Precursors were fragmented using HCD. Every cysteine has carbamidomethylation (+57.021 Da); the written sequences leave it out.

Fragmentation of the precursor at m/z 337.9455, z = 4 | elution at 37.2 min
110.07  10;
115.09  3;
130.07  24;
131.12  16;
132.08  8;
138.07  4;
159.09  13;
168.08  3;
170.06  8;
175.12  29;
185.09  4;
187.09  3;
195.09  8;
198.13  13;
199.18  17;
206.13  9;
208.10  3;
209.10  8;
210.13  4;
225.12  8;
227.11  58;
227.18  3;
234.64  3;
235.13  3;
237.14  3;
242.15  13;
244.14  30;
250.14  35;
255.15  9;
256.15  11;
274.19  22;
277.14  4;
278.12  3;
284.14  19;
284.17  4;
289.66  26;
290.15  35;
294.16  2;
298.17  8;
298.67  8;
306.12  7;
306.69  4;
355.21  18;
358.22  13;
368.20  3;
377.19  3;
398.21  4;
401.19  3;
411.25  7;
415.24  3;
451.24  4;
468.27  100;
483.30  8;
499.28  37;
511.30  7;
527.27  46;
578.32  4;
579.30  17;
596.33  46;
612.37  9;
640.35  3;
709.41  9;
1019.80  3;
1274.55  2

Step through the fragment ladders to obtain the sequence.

Precursor (4+) at m/z 337.9455: neutral mass 1347.753 Da.

In the y series, reading runs from the C-terminus and begins at water plus a proton (19.018):
y1 175.12: +156.10 = R
y2 274.19: +99.07 = V
y3 411.25: +137.06 = H
y4 468.27: +57.02 = G
y5 596.33: +128.06 = Q
y6 709.41: +113.08 = L/I
Last y -> MH+ (whole peptide): 639.35 = unidentified residues

b series, read from the N-terminus, beginning at a proton (1.007):
b2 244.14: +243.13 = a gap consistent with D + K, or R + S
b4 527.27: +283.13 = a gap consistent with P + W
b5 640.35: +113.08 = L/I

Putting the steps together: <243.13><283.13>LLQGHVR. This is not a full sequence. Mass does not tell L from I, so L stands for either.

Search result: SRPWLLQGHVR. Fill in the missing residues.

243.13: SR, 243.133 by calculation
283.13: PW, 283.132 by calculation
Its calculated mass is 1347.752 Da, and the precursor gives 1347.753.

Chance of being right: 99%
Fragment annotation:
m/z 110.07: immonium H
m/z 159.09: immonium W
m/z 175.12: y1
m/z 195.09: internal GH
m/z 199.18: internal LL-CO
m/z 206.13: y3^2+
m/z 227.11: b2-NH3
m/z 227.18: internal LL
m/z 234.64: y4^2+
m/z 237.14: internal HV
m/z 242.15: internal LQ
m/z 244.14: b2
m/z 256.15: internal PW-CO
m/z 274.19: y2
m/z 284.14: internal PW
m/z 290.15: y5-NH3^2+
m/z 294.16: internal GHV
m/z 298.67: y5^2+
m/z 355.21: y6^2+
m/z 411.25: y3
m/z 451.24: y4-NH3
m/z 468.27: y4
m/z 499.28: a4
m/z 527.27: b4
m/z 579.30: y5-NH3
m/z 596.33: y5
m/z 612.37: a5
m/z 640.35: b5
m/z 709.41: y6